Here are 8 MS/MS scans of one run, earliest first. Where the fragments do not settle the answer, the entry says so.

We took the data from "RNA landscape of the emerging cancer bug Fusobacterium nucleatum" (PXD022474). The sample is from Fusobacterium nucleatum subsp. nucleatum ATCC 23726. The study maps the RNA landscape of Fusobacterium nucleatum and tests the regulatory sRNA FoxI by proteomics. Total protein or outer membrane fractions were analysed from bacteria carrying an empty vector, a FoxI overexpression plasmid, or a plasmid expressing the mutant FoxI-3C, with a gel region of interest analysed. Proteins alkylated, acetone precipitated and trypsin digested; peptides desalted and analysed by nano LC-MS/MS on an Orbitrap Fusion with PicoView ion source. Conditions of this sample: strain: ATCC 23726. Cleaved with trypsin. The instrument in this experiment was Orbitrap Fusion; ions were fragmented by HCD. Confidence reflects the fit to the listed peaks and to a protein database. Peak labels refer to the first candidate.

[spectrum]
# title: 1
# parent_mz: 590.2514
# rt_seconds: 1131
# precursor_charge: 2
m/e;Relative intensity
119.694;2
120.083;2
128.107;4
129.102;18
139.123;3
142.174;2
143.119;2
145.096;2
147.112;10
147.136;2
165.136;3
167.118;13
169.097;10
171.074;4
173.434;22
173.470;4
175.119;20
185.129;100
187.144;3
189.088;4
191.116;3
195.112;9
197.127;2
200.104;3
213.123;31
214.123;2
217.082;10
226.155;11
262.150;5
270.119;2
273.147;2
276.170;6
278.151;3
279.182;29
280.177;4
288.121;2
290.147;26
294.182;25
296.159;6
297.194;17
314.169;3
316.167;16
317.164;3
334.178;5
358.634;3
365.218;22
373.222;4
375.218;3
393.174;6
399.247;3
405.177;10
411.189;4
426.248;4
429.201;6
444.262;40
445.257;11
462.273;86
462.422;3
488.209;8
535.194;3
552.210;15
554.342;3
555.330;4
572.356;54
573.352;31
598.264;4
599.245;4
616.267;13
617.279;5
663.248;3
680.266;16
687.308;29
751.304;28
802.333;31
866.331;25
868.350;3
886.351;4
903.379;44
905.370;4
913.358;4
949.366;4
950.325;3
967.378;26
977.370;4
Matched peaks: 175.119 = y1; 185.129 = a2; 195.112 = b2-H2O; 213.123 = b2; 288.121 = int TDA; 290.147 = y2; 296.159 = b3-H2O; 314.169 = b3; 405.177 = y3; 411.189 = b4-H2O; 429.201 = b4; 488.209 = y4-CH4SO; 552.210 = y4; 616.267 = y5-CH4SO; 663.248 = y5-NH3; 680.266 = y5; 687.308 = y6-CH4SO; 751.304 = y6; 802.333 = y7-CH4SO; 866.331 = y7; 903.379 = y8-CH4SO; 949.366 = y8-H2O; 967.378 = y8
Candidate sequences:
- (+42.01)-GLTDAQM(+15.99)DDR, 80%

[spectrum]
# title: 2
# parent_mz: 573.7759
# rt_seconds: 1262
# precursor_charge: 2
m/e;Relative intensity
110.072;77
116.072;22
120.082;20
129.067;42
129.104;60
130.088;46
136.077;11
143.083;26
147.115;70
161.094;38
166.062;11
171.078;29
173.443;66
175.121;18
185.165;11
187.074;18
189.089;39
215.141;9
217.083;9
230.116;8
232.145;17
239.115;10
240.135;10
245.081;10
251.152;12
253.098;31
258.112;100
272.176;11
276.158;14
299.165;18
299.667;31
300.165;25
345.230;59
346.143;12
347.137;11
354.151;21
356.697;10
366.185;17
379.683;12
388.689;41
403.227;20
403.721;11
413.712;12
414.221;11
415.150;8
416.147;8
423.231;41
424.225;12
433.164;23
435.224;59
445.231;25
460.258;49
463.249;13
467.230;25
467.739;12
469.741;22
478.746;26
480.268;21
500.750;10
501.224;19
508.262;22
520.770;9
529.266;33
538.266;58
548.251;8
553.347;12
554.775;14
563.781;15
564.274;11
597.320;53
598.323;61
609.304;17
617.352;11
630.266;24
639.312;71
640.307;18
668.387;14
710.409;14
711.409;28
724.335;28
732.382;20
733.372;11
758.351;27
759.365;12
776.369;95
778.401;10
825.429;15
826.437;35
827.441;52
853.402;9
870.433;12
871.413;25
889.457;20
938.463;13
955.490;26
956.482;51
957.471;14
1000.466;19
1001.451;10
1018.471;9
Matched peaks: 110.072 = imm H; 120.082 = imm F; 129.067 = b2; 129.104 = y1-H2O; 130.088 = y1-NH3; 147.115 = y1; 230.116 = a3; 258.112 = b3; 276.158 = y2; 379.683 = y6-H2O 2+; 388.689 = y6 2+; 423.231 = y3; 445.231 = y7 2+; 467.230 = int IHTD; 500.750 = y8-H2O 2+; 508.262 = b5; 529.266 = y9-H2O 2+; 538.266 = y9 2+; 609.304 = b6; 639.312 = y5; 724.335 = b7; 758.351 = y6-H2O; 776.369 = y6; 853.402 = b8-H2O; 871.413 = b8; 889.457 = y7
Candidate sequences:
- AGEIHTDFEK, 99%
Explained intensity: 39% | Order not fixed by the main ion series: none

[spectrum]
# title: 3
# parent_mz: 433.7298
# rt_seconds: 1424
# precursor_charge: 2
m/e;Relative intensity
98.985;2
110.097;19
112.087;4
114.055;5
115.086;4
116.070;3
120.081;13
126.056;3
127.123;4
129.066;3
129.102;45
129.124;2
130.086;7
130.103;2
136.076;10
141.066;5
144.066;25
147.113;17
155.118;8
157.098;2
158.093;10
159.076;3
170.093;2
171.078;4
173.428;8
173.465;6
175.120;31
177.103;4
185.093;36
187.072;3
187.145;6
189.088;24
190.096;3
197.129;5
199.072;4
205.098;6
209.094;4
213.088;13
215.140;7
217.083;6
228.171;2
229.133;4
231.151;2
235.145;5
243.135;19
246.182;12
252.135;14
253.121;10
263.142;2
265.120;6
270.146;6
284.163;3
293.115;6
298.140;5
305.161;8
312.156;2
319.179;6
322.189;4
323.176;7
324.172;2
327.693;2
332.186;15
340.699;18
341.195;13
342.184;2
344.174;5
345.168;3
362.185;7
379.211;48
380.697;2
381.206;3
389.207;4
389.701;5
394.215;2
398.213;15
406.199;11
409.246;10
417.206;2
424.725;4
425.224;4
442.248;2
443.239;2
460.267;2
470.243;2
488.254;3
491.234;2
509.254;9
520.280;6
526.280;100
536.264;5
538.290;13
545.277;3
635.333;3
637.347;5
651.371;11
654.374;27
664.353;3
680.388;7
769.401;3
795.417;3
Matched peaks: 112.087 = imm R-NH3; 120.081 = imm F; 158.093 = y1-NH3; 175.120 = y1; 185.093 = a2; 213.088 = b2; 305.161 = y2-NH3; 319.179 = y5-NH3 2+; 322.189 = y2; 323.176 = b3-H2O; 327.693 = y5 2+; 362.185 = y3-NH3; 379.211 = y3; 424.725 = precursor-H2O 2+; 425.224 = precursor-NH3 2+; 470.243 = b4-H2O; 488.254 = b4; 509.254 = y4-NH3; 526.280 = y4; 545.277 = b5; 637.347 = y5-NH3; 654.374 = y5; 769.401 = y6
Candidate sequences:
- (+26.02)-ADKFGFR, 75%

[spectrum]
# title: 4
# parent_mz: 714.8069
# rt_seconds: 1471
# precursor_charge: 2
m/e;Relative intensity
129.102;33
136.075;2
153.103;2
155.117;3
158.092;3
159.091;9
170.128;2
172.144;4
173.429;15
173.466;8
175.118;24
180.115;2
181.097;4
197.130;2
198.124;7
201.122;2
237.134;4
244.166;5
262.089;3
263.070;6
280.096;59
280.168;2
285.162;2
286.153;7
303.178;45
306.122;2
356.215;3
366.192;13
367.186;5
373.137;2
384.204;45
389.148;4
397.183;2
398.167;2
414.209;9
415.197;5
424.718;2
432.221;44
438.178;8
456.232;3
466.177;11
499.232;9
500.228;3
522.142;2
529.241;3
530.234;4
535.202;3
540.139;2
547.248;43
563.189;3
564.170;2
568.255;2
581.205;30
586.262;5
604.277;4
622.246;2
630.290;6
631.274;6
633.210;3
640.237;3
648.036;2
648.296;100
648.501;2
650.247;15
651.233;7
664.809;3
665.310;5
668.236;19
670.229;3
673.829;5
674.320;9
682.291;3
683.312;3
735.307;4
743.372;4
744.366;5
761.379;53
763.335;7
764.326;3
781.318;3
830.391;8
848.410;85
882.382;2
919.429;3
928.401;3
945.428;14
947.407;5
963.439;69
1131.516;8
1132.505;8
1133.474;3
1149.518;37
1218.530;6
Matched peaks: 158.092 = y1-NH3; 159.091 = imm W; 175.118 = y1; 201.122 = int SL; 262.089 = b2-H2O; 263.070 = b2-NH3; 280.096 = b2; 286.153 = y2-NH3; 303.178 = y2; 373.137 = int DEQ; 389.148 = int WDS; 414.209 = y3-H2O; 415.197 = y3-NH3; 432.221 = y3; 438.178 = a3; 466.177 = b3; 529.241 = y4-H2O; 540.139 = int C(+47.98)WDS; 547.248 = y4; 563.189 = b4-H2O; 581.205 = b4; 630.290 = y5-H2O; 631.274 = y5-NH3; 640.237 = a5; 648.296 = y5; 668.236 = b5; 743.372 = y6-H2O; 761.379 = y6; 781.318 = b6; 848.410 = y7; 945.428 = y8-H2O; 963.439 = y8; 1131.516 = y9-H2O; 1149.518 = y9
Candidate sequences:
- KC(+47.98)WDSLTDEQR, 60%

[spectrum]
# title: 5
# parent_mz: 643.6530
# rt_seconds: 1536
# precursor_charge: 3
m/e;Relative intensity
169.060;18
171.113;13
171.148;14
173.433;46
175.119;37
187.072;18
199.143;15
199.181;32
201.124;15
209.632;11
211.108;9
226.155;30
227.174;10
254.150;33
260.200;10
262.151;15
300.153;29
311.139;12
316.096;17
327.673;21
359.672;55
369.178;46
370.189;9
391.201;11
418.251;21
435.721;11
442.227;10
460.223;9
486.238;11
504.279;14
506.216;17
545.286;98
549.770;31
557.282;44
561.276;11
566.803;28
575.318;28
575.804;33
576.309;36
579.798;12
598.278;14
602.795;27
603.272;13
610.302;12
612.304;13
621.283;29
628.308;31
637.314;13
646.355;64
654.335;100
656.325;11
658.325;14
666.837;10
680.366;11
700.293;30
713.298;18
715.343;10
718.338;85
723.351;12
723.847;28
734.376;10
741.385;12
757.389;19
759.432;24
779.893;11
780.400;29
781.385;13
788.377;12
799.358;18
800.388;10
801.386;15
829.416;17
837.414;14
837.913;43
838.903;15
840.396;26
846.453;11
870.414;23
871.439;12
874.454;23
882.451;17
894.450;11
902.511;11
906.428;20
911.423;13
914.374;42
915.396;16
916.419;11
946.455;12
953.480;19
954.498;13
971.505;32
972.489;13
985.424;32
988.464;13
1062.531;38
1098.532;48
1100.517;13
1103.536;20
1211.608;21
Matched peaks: 175.119 = y1; 311.139 = y4 2+; 327.673 = y5-CH4SO 2+; 359.672 = y5 2+; 435.721 = b7 2+; 506.216 = y3-H2O; 549.770 = b9 2+; 557.282 = y4-CH4SO; 603.272 = y4-H2O; 621.283 = y4; 654.335 = y5-CH4SO; 718.338 = y5; 741.385 = b6; 870.414 = b7; 882.451 = y7-CH4SO; 946.455 = y7; 1098.532 = b9; 1211.608 = b10
Candidate sequences:
- KKEPEEEIDIPPW(+15.99)M(+15.99)R, 55%
- KKEPEEEIDIPP(+15.99)WM(+15.99)R, 5%

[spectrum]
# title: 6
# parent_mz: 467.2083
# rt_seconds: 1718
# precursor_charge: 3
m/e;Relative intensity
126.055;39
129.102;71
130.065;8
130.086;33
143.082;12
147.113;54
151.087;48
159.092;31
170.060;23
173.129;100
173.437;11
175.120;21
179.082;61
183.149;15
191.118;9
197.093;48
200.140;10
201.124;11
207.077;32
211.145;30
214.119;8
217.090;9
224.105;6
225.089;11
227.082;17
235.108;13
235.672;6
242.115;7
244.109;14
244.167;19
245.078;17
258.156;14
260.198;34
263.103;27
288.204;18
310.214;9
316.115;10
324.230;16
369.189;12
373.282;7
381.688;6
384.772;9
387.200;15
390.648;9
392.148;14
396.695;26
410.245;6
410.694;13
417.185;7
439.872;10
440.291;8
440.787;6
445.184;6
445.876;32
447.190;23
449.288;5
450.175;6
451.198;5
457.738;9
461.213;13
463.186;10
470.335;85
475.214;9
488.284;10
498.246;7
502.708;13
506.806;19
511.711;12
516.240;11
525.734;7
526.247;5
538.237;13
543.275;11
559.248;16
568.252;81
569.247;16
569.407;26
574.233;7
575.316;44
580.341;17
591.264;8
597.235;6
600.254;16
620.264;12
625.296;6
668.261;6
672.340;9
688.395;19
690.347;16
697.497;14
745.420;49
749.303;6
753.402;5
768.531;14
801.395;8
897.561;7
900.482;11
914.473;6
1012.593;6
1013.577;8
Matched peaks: -
Candidate sequences: no reliable match

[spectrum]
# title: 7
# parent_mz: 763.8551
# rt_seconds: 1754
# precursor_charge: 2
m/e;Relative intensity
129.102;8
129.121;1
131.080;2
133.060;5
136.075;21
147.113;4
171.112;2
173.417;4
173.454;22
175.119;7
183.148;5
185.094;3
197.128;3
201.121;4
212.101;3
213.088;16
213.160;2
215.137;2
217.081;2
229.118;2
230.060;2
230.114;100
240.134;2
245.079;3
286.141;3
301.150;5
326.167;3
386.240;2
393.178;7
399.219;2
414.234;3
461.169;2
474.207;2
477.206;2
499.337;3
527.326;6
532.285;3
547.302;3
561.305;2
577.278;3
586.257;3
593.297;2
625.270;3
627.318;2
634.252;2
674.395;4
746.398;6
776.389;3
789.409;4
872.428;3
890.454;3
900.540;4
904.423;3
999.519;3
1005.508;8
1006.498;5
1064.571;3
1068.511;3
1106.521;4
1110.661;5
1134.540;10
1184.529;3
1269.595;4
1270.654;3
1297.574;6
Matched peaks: 133.060 = y1; 136.075 = imm Y; 201.121 = int DI-CO; 213.088 = y2-NH3; 217.081 = int DT; 229.118 = int DI; 230.114 = y2; 245.079 = int DE; 286.141 = int GDI; 301.150 = b3; 386.240 = a4; 393.178 = y3; 414.234 = b4; 527.326 = b5; 674.395 = b6; 789.409 = b7; 890.454 = b8; 1005.508 = b9; 1134.540 = b10; 1269.595 = a11; 1297.574 = b11
Candidate sequences:
- KGDIIFDTDEYPN, 99%
Explained intensity: 59% | Order not fixed by the main ion series: K1-D3

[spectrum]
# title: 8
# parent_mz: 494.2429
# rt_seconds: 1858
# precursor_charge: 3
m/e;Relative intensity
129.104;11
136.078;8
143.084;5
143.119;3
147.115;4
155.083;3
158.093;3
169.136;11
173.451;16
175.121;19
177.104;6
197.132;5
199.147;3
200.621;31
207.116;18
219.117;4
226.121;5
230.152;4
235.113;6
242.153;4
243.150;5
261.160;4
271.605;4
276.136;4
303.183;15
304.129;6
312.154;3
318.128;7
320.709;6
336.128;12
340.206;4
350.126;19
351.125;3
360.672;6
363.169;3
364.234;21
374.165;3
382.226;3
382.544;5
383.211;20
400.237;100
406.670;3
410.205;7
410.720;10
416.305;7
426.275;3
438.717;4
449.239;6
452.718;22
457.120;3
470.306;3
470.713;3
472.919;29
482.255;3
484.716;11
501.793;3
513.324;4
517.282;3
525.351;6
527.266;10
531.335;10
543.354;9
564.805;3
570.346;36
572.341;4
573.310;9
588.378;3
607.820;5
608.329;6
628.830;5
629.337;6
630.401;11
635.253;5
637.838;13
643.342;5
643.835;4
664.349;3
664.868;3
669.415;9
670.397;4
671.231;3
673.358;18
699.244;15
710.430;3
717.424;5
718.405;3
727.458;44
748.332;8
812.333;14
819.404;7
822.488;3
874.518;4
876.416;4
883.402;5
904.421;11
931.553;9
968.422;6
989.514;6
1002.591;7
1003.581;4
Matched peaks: 143.084 = b2; 158.093 = y1-NH3; 175.121 = y1; 200.621 = y4 2+; 226.121 = int PGA; 303.183 = y3; 382.226 = y4-H2O; 383.211 = y4-NH3; 400.237 = y4; 472.919 = precursor-CH4SO 3+; 513.324 = y5; 570.346 = y6; 669.415 = y7; 699.244 = b6; 748.332 = b7-CH4SO; 812.333 = b7; 904.421 = b9-CH4SO; 968.422 = b9
Candidate sequences:
- AAEM(+15.99)LELVGIPGAR with a calcium ion in place of two protons (+37.947 Da) (unlocalised), 90%